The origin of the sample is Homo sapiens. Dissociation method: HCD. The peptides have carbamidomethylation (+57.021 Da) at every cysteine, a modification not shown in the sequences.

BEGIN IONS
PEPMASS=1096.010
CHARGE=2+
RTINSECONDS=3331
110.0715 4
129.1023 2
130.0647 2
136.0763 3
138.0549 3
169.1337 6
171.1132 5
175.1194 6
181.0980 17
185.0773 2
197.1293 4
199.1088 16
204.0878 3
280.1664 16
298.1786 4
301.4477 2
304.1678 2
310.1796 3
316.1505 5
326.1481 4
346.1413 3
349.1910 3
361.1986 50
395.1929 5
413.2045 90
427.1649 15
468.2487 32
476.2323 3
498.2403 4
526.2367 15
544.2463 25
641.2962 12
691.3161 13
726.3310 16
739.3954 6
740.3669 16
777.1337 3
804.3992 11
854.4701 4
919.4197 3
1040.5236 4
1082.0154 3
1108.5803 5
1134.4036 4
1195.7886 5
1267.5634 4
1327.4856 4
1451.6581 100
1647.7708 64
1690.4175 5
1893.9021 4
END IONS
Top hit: PTVDMPVPSSFNDISQDWR (prob. 99%)
Modified residues: none; From protein: Beta-glucuronidase (GUSB, P08236); Residues: 73-91; Taxon: Homo sapiens; Measured neutral mass: 2190.005 Da; Order not fixed by the main ion series: P1-T2, P8-S9, S10-N12, S15-Q16
Marked peaks:
169.1337 internal PV-CO
171.1132 a2
175.1194 y1
181.0980 b2-H2O
197.1293 internal PV
199.1088 b2
280.1664 b3-H2O
298.1786 b3
316.1505 internal TVD
346.1413 internal VDM
361.1986 y2
395.1929 b4-H2O
413.2045 b4
468.2487 internal PVPSS
476.2323 y3
526.2367 b5-H2O
544.2463 b5
641.2962 b6
691.3161 y5
726.3310 y12^2+
740.3669 b7
804.3992 y6
919.4197 y7
1267.5634 y10
1451.6581 y12
1647.7708 y14